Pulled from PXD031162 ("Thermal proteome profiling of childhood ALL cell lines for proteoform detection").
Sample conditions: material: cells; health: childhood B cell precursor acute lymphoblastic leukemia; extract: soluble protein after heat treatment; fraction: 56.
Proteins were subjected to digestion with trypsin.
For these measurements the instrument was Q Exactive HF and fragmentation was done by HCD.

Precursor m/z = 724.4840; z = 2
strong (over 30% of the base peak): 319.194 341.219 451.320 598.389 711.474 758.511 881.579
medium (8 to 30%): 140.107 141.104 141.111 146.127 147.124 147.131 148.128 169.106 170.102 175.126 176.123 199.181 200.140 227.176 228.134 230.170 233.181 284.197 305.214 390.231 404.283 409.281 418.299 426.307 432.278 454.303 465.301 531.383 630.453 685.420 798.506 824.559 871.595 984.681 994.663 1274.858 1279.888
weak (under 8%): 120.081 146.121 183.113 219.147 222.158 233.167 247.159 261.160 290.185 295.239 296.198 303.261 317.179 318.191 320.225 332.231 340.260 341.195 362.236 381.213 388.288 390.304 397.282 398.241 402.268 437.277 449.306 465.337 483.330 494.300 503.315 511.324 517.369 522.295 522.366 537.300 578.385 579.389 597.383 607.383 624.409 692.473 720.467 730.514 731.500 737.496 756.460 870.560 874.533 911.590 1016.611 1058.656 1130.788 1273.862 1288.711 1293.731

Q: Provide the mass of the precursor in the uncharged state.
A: M = (m/z − 1.00728) × 2 = 1446.953 Da.

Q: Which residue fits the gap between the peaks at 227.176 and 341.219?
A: The separation is 114.043, consistent with asparagine (N) at residue mass 114.043.

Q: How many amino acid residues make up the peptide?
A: 10 amino acid residues.

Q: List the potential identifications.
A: LLNILGLIFK(+304.21), probability 99%

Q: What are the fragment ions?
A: 120.081 Imm-F, 199.181 a2+, 227.176 b2+, 284.197 internal ILG, 305.214 whole tag, 341.219 b3+, 397.282 internal ILGL, 398.241 internal NILG, 426.307 a4+, 437.277 b4-NH3+, 451.320 y1+, 454.303 b4+, 598.389 y2+, 607.383 b6-NH3+, 624.409 b6+, 711.474 y3+, 720.467 b7-NH3+, 737.496 b7+, 824.559 y4+, 881.579 y5+, 994.663 y6+

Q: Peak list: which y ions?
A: y1, y2, y3, y4, y5 and y6.

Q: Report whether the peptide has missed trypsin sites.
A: There are none.